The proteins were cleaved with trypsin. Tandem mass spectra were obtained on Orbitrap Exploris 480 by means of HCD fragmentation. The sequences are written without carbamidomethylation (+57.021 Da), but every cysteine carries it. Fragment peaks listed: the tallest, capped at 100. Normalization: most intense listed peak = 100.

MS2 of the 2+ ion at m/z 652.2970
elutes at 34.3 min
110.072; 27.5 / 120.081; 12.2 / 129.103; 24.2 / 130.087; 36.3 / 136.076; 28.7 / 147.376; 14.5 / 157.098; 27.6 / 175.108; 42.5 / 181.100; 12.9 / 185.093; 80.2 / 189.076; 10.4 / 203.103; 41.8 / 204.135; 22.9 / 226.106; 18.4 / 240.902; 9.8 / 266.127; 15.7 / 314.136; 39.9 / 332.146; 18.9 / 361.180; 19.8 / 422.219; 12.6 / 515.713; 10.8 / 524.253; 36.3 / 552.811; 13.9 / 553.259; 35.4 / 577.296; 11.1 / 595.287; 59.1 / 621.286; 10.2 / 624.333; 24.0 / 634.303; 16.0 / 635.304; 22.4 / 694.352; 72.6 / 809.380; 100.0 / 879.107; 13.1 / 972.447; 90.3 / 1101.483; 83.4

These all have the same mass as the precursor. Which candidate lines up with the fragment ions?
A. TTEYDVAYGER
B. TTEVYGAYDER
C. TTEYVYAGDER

Option A. Number of matched b and y ions: 9 for A, 4 for B and 5 for C.

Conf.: 99%
Peak annotations: 136.076 immonium Y, 175.108 a2, 185.093 b2-H2O, 203.103 b2, 314.136 b3-H2O, 332.146 b3, 361.180 y3, 524.253 y4, 595.287 y5, 694.352 y6, 809.380 y7, 972.447 y8, 1101.483 y9